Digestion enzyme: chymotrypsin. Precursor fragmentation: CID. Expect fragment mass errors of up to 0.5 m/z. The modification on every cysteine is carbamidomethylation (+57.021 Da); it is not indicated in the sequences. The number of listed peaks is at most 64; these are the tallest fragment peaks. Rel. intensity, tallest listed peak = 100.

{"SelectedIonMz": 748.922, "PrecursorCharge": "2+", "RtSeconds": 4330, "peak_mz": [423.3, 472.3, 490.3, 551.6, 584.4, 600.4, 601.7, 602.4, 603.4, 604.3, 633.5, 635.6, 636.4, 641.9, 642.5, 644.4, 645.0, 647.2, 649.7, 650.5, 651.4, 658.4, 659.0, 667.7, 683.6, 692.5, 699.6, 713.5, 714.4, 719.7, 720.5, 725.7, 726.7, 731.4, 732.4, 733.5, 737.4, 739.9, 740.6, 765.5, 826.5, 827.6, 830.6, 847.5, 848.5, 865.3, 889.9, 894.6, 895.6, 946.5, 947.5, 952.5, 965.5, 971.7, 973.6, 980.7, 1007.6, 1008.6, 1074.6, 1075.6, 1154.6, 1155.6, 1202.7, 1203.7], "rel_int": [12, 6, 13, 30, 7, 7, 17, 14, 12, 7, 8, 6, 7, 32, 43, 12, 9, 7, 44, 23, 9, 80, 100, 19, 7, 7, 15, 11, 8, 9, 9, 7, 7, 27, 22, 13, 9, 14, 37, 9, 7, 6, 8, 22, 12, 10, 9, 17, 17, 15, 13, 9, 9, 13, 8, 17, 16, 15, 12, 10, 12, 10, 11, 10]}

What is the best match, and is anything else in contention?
{"VDKFLEDVKKLY": "99%"}

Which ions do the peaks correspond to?
423.3	y3
472.3	b4-H2O
490.3	b4
603.4	b5
641.9	y10++
650.5	y5
651.4	y5 M+1
658.4	b11++
699.6	y11++
739.9	precursor-H2O++
765.5	y6
830.6	b7-NH3
847.5	b7
848.5	b7 M+1
894.6	y7
946.5	b8
1007.6	y8
1074.6	b9
1075.6	b9 M+1
1154.6	y9
1155.6	y9 M+1
1202.7	b10
1203.7	b10 M+1